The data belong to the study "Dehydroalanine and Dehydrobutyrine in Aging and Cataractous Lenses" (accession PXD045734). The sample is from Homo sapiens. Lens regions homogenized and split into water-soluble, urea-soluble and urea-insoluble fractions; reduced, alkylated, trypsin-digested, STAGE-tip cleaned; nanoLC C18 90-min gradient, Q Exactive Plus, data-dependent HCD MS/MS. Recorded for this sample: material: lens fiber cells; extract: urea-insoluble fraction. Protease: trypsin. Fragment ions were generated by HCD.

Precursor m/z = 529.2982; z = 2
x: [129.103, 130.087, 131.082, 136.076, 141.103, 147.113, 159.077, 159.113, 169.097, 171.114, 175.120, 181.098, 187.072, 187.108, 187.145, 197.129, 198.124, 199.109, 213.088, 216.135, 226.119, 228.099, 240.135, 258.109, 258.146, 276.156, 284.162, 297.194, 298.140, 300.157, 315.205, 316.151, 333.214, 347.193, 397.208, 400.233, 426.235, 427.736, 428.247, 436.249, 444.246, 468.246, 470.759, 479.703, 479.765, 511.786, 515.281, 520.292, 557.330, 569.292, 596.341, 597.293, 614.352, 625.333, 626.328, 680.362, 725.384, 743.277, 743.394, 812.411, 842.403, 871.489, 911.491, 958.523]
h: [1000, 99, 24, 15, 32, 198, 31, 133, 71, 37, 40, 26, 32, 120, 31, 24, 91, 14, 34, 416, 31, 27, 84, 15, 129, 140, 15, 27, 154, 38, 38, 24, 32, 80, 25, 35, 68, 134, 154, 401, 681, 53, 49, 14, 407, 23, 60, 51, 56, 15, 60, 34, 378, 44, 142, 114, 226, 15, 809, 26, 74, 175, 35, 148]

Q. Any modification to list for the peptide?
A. Yes (deamidation on Q4).

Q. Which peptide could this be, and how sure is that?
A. VSKQ(deam)GLPAEK - 98%

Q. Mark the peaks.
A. 129.103 = y(1)-H2O | 743.394 = y(7) | 444.246 = b(4) | 216.135 = SK internal | 479.765 = y(9)++ | 436.249 = y(8)++ | 614.352 = b(6) | 725.384 = y(7)-H2O | 147.113 = y(1) | 871.489 = y(8) | 298.140 = PAE internal | 958.523 = y(9) | 276.156 = y(2) | 427.736 = y(8)-NH3++ | 159.113 = a(2) | 258.146 = y(2)-H2O | 187.108 = b(2) | 130.087 = y(1)-NH3 | 198.124 = SK-H2O internal | 347.193 = y(3) | 169.097 = b(2)-H2O | 426.235 = b(4)-H2O | 596.341 = b(6)-H2O | 557.330 = y(5) | 520.292 = p-H2O++ | 470.759 = y(9)-H2O++ | 315.205 = b(3) | 300.157 = Q(deam)GL internal | 171.114 = GL internal | 911.491 = b(9) | 187.072 = Q(deam)G internal | 159.077 = Q(deam)G-CO internal | 297.194 = b(3)-H2O | 397.208 = Q(deam)GLP internal